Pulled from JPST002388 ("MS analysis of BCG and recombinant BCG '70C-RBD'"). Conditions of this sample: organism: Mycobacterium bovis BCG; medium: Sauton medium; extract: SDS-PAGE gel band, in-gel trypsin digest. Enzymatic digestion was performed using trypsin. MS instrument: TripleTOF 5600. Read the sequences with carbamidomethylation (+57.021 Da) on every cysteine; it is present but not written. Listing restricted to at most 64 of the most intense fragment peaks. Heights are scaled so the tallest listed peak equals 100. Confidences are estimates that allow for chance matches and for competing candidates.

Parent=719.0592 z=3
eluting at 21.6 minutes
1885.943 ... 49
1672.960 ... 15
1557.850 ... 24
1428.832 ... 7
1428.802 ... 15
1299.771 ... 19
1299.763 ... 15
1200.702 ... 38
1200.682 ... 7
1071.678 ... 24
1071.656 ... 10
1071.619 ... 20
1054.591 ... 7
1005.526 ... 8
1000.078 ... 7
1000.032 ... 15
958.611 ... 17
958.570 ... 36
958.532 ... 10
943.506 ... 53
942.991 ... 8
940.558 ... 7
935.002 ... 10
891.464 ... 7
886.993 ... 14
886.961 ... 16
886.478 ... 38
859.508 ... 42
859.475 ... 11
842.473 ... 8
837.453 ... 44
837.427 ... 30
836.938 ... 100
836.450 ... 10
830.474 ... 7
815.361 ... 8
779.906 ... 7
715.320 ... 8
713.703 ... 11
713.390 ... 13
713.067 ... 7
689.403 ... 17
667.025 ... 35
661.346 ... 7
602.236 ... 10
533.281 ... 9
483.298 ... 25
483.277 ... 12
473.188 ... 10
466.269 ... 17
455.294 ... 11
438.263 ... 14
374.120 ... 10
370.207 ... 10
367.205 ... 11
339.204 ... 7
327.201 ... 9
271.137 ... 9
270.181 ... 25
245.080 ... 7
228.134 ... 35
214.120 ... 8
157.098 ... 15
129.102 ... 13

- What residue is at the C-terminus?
  Lysine, written K.

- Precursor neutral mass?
  Neutral mass: 2154.156 Da; formula: (m/z − 1.00728) × 3.

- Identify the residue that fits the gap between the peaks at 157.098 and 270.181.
  It works out to 113.083, which fits leucine or isoleucine (L/I) (residue mass 113.084).

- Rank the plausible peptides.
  {"GVINVN(deam)EEVEIVGIRPSTTK": 0.90}

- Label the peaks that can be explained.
  836.938 y15²⁺
943.506 y17²⁺
1885.943 y17
837.453 y15²⁺+i
859.508 y8
1200.702 y11
886.478 y16²⁺
958.570 y9
228.134 int IN
667.025 y18³⁺
837.427 y15²⁺+i
483.298 b5
270.181 b3
1557.850 y14
689.403 y6
466.269 b5-NH3
1299.763 y12
157.098 b2
1428.802 y13
1000.032 y18²⁺
886.993 y16²⁺+i
129.102 a2
713.390 p-NH3³⁺
455.294 a5
367.205 b4-NH3
1071.656 y10
374.120 int N(deam)EE
473.188 int VN(deam)EE
935.002 y17-NH3²⁺
327.201 int VIN
533.281 y5
842.473 y8-NH3
214.120 int NV
940.558 y9-H2O
713.067 p-H2O³⁺
245.080 int N(deam)E